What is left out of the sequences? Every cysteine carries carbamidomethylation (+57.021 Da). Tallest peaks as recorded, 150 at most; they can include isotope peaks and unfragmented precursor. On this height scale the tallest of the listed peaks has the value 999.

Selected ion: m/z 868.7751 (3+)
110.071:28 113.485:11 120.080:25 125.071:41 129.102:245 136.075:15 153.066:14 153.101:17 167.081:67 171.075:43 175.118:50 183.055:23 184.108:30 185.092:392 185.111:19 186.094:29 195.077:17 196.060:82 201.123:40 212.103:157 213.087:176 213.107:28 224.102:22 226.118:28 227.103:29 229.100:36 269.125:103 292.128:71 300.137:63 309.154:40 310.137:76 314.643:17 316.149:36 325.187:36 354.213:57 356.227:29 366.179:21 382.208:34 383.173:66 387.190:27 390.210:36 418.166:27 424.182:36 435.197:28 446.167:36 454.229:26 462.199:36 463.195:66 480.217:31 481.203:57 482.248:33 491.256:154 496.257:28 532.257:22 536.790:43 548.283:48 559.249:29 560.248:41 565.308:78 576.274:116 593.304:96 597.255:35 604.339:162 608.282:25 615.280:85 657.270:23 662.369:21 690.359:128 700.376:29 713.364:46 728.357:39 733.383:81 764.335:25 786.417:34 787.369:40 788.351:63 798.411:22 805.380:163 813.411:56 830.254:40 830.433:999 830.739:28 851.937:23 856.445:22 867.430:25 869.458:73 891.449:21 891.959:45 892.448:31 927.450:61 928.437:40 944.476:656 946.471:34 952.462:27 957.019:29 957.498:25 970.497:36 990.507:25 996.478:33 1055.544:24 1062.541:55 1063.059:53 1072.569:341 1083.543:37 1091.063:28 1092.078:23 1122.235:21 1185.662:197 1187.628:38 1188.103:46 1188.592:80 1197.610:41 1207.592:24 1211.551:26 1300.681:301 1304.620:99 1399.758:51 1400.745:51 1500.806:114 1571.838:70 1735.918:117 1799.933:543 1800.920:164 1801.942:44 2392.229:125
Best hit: DPPNGPNLPMATVDIKNPEITTNR (very high)
Calculated mass: 2603.3014 Da
Error: +0.8 ppm
Order not fixed by the main ion series: D1-P2, P6-N7, T22-N23
Marked peaks: 175.118 -> y1 | 184.108 -> internal PN-CO | 185.092 -> a2 | 186.094 -> a2 isotope | 195.077 -> b2-H2O | 201.123 -> internal TV | 212.103 -> internal PN | 213.087 -> b2 | 213.107 -> internal PN isotope | 227.103 -> internal PE | 229.100 -> internal PM | 269.125 -> internal PNG | 292.128 -> b3-H2O | 300.137 -> internal PMA | 309.154 -> internal PPN | 310.137 -> b3 | 316.149 -> internal TVD | 325.187 -> internal PNL | 356.227 -> internal IKN | 382.208 -> internal GPNL | 390.210 -> y3 | 424.182 -> b4 | 454.229 -> internal NPEI | 463.195 -> b5-H2O | 480.217 -> internal PNGPN | 481.203 -> b5 | 491.256 -> y4 | 536.790 -> y9(2+) | 560.248 -> b6-H2O | 593.304 -> internal PNGPNL | 604.339 -> y5 | 615.280 -> internal PMATVD | 700.376 -> y12(2+) | 733.383 -> y6 | 786.417 -> y14(2+) | 787.369 -> b8-H2O | 788.351 -> b8-NH3 | 805.380 -> b8 | 813.411 -> y7-NH3 | 830.433 -> y7 | 851.937 -> y15(2+) | 891.449 -> y16-H2O(2+) | 891.959 -> y16-NH3(2+) | 927.450 -> y8-NH3 | 944.476 -> y8 | 957.019 -> y17(2+) | 1055.544 -> y9-NH3 | 1062.541 -> y19(2+) | 1072.569 -> y9 | 1091.063 -> y20(2+) | 1185.662 -> y10 | 1187.628 -> y22-H2O(2+) | 1188.103 -> y22-NH3(2+) | 1300.681 -> y11 | 1304.620 -> b13 | 1399.758 -> y12 | 1500.806 -> y13 | 1571.838 -> y14 | 1799.933 -> y16 | 2392.229 -> y22

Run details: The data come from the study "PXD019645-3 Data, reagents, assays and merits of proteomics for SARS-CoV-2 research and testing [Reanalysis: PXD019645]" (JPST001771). Recorded for this sample: material: cells. Protease: trypsin. Acquisition was done on Orbitrap Fusion Lumos.